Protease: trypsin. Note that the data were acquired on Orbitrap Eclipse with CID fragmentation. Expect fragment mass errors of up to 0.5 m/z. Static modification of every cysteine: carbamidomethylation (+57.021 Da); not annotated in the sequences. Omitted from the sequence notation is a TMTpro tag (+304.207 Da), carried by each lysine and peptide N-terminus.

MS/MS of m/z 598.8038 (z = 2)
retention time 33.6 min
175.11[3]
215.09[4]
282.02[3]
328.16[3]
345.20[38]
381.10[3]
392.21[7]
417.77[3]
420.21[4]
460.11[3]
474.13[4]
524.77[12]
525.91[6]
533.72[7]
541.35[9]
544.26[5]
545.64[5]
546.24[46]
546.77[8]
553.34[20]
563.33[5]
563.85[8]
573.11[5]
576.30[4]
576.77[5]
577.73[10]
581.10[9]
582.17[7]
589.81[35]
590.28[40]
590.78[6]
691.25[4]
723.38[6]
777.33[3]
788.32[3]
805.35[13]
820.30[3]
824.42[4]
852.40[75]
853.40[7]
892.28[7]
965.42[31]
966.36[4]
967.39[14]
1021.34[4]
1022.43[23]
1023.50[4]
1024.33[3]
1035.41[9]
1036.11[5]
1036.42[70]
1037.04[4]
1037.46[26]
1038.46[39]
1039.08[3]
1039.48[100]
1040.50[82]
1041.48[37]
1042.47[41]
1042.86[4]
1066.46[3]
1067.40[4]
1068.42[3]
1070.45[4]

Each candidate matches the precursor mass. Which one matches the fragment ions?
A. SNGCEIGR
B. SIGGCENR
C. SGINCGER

(A)
Matched b and y fragment ions: 11 for A, 5 for B and 4 for C.

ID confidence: very high, 99%
Fragment assignments: 175.11 [y1+] | 215.09 [y2-NH3+] | 328.16 [y3-NH3+] | 345.20 [y3+] | 392.21 [b1+] | 546.24 [b3-NH3+] | 563.33 [b3+] | 589.81 [prec-H2O++] | 691.25 [y6+] | 723.38 [b4+] | 788.32 [y7-NH3+] | 805.35 [y7+] | 852.40 [b5+] | 853.40 [b5+ iso1] | 965.42 [b6+] | 966.36 [b6+ iso1] | 1022.43 [b7+] | 1023.50 [b7+ iso1]